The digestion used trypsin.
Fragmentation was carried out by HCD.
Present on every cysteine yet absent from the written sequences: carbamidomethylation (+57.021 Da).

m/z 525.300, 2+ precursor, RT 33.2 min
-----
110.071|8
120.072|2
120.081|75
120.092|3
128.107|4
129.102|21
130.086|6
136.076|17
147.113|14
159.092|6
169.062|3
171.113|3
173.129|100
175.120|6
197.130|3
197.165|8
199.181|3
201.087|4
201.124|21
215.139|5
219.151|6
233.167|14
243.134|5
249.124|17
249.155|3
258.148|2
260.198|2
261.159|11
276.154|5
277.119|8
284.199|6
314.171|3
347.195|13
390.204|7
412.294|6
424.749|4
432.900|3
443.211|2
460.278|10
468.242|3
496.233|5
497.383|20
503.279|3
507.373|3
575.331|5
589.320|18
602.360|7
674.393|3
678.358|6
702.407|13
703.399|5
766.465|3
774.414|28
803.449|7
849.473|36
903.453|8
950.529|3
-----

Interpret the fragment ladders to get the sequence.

From precursor m/z 525.300 and charge 2+, the neutral mass comes to 1048.585 Da.

y series from the C-terminal end, starting value H2O + H+ (19.018):
y1 147.113: +128.095 = K
y2 276.154: +129.041 = E
y3 347.195: +71.041 = A
y4 460.278: +113.083 = L/I
y5 589.320: +129.042 = E
y6 702.407: +113.087 = L/I
y7 849.473: +147.066 = F
Gap between the last y ion and the whole peptide (MH+): 200.12 = a gap that fits L/I + S, or T + V (order open)

Series: b; read from: N-terminus; start: a proton (1.007):
b2 201.124: +200.117 = a gap that fits L/I + S, or T + V (order open)
b 703.399: +502.275 = an open gap
Delta mass, final b ion to full peptide (MH+ minus water): 328.18 = an open gap

Putting the steps together: (200.117 Da)FLELAEK. This is not a full sequence. Read L as L or I.

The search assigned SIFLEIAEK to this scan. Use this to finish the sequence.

200.117 Da is SI, whose residues add up to 200.116.
Peptide mass: 1048.580 Da (calculated).

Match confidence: 99%
Peak identities:
immonium F: 120.08
y1-18: 129.10
y1-17: 130.09
y1: 147.11
a2: 173.13
internal AE: 201.09
b2: 201.12
internal LE-28: 215.14
internal IF-28: 233.17
internal LE: 243.13
y2-18: 258.15
internal IF: 261.16
y2: 276.15
internal EIA: 314.17
y3: 347.20
internal FLE: 390.20
y4: 460.28
y5: 589.32
y6: 702.41
b6: 703.40
y7: 849.47